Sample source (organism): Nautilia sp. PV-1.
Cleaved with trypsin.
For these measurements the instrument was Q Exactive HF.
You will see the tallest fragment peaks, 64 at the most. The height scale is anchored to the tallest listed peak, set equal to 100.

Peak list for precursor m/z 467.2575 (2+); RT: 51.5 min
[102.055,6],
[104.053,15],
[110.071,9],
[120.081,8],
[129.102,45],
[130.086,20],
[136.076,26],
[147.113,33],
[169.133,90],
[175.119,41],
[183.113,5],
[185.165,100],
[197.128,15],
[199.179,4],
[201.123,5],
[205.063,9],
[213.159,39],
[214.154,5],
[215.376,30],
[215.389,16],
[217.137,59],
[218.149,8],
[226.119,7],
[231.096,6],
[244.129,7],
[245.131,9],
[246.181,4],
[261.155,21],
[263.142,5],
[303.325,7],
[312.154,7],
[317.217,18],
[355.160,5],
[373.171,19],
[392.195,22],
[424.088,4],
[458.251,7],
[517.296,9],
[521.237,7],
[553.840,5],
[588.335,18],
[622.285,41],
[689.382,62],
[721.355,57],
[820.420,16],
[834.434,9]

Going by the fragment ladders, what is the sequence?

A precursor at m/z 467.2575 with charge 2+ means a neutral mass of 932.500 Da.

Reading the y ions from the C-terminus, with water plus a proton (19.018) as the start:
y1 147.113: +128.095 = K
y2 261.155: +114.042 = N
y3 392.195: +131.040 = M
y4 521.237: +129.042 = E
y5 622.285: +101.048 = T
y6 721.355: +99.070 = V
y7 834.434: +113.079 = L/I
How far from the last y ion to MH+? 99.07 = V

The spectrum matches VLVTEMNK, whose calculated mass is 932.500 Da. Telling L from I takes more than these masses.

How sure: high, 99%
Ion assignments: 102.055 Imm-E, 104.053 Imm-M, 129.102 y1-H2O, 130.086 y1-NH3, 147.113 y1, 185.165 a2, 213.159 b2, 244.129 y2-NH3, 261.155 y2, 392.195 y3, 458.251 parent-H2O++, 521.237 y4, 622.285 y5, 721.355 y6, 834.434 y7